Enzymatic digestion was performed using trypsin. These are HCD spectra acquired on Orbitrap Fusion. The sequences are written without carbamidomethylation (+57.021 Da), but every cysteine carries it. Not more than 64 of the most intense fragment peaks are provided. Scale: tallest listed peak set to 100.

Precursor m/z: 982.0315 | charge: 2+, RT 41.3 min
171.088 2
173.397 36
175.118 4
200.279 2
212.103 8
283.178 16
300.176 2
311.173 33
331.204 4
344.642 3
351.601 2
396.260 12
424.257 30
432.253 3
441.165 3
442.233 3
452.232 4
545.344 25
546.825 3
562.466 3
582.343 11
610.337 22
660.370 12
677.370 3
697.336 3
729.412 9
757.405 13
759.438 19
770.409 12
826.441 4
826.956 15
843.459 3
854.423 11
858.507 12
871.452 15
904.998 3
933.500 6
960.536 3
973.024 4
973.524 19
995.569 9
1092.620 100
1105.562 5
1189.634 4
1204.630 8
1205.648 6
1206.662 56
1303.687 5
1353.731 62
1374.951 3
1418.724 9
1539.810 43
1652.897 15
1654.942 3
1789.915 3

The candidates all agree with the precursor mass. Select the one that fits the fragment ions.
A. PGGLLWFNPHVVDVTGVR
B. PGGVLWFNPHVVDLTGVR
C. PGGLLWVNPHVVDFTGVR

Pick B, PGGVLWFNPHVVDLTGVR. Matched b and y ions by option: 6 for A, 27 for B and 6 for C.

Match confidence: 99%
Assigned peaks: 1092.620: y10 | 1353.731: y12 | 1206.662: y11 | 1539.810: y13 | 311.173: b4 | 424.257: b5 | 545.344: y5 | 610.337: b6 | 759.438: y7 | 973.524: precursor-NH3++ | 283.178: a4 | 871.452: b8 | 1652.897: y14 | 826.956: y14++ | 757.405: b7 | 660.370: y6 | 858.507: y8 | 396.260: a5 | 770.409: y13++ | 582.343: a6 | 854.423: b8-NH3 | 729.412: a7 | 995.569: y9 | 1418.724: b13 | 212.103: b3 | 1204.630: b11 | 933.500: y17++ | 1303.687: b12 | 1105.562: b10 | 1189.634: y11-NH3 | 175.118: y1 | 973.024: precursor-H2O++ | 843.459: a8 | 904.998: y16++ | 677.370: y12++ | 432.253: y4